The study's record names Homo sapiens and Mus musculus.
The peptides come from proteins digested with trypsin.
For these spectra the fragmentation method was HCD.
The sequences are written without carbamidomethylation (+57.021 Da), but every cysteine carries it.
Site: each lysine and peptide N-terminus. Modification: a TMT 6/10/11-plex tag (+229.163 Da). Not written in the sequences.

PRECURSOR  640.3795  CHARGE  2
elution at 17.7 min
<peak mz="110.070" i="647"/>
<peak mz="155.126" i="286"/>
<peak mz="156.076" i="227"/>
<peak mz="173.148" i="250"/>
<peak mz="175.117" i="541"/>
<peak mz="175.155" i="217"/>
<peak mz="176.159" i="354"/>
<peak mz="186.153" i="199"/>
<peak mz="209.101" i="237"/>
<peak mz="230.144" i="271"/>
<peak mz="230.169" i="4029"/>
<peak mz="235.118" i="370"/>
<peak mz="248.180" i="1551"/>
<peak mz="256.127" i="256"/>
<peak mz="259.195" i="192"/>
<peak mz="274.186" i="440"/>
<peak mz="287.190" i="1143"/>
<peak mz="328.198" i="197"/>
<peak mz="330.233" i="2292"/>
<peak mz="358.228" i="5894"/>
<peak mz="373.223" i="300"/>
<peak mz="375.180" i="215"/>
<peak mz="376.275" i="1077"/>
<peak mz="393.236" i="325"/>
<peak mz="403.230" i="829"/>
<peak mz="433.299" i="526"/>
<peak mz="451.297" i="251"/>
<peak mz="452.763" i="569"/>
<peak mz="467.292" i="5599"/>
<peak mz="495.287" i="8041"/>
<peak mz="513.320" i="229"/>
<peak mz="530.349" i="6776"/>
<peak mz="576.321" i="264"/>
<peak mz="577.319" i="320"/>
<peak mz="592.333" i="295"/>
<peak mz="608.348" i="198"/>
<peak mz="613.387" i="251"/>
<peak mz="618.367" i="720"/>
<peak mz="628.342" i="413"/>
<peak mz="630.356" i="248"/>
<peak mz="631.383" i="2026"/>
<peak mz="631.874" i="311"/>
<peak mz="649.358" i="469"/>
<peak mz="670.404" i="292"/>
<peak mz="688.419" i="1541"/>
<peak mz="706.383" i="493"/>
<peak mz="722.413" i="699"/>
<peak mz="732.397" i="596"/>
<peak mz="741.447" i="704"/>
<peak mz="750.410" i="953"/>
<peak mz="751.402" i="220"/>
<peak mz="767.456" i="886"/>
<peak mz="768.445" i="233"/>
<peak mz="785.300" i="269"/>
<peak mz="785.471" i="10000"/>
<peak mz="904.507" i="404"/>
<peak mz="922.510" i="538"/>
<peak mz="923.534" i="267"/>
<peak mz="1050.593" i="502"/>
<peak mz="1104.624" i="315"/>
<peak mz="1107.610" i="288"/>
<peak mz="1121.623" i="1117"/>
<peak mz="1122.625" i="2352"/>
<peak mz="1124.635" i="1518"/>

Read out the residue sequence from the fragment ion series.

A precursor at m/z 640.3795 with charge 2+ means a neutral mass of 1278.744 Da.

y series, read from the C-terminus, beginning at water plus a proton (19.018):
y1 376.275: +357.257 = K(+229.16)
y2 433.299: +57.024 = G
y3 530.349: +97.050 = P
y5 688.419: +158.070 = a gap (could be A + S, or G + T, in either order)
y6 785.471: +97.052 = P
Spacing between the final y ion and MH+: 494.28 = a gap (could be H + Q, after taking off the terminal +229.16, in either order)

b ladder from the N-terminus, baseline proton = 1.007:
b1 287.190: +286.183 = G with the terminal +229.16
b2 358.228: +71.038 = A
b3 495.287: +137.059 = H
b4 592.333: +97.046 = P
b5 649.358: +57.025 = G
b6 750.410: +101.052 = T
What is left from the last b ion to MH+ less water: 511.33 = a gap (residues unknown)

Matched peptide: GAHPGTPGK. Calculated mass: 1278.745 Da.

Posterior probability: 99%
Explained peaks:
376.275 → y1
433.299 → y2
530.349 → y3
688.419 → y5
785.471 → y6
393.236 → y6++
287.190 → b1
358.228 → b2
495.287 → b3
592.333 → b4
649.358 → b5
750.410 → b6
513.320 → y3-NH3
613.387 → y4-H2O
670.404 → y5-H2O
767.456 → y6-H2O
768.445 → y6-NH3
452.763 → y7-H2O++
732.397 → b6-H2O
259.195 → a1
330.233 → a2
467.292 → a3
722.413 → a6
209.101 → internal AH
235.118 → internal HP
256.127 → internal PGT
110.070 → immonium H
230.169 → whole tag